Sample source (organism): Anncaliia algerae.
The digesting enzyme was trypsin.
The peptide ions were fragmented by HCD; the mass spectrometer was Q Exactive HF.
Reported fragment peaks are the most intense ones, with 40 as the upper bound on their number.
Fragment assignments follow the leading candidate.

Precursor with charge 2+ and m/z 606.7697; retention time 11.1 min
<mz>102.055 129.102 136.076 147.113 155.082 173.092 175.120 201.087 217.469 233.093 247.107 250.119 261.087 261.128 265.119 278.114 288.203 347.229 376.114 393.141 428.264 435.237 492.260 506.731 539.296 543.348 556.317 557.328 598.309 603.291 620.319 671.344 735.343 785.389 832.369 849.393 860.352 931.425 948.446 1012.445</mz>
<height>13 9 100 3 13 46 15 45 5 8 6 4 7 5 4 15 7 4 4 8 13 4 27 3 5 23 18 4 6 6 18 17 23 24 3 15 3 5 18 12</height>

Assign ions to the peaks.
mz,ion
175.120,y1
288.203,y2
435.237,y3
492.260,y4
620.319,y5
735.343,y6
849.393,y7
1012.445,y8
506.731,y8++
201.087,b2
428.264,y4-CH4SO
556.317,y5-CH4SO
603.291,y5-NH3
671.344,y6-CH4SO
785.389,y7-CH4SO
832.369,y7-NH3
173.092,a2
250.119,int(YN-CO)
261.128,int(M[+15.9949]L)
278.114,int(YN)
393.141,int(YND)
102.055,immonium E
136.076,immonium Y

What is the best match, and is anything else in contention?
AEYNDQGM[+15.9949]LR
Chance of being right: 99%

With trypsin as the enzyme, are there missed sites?
None were missed.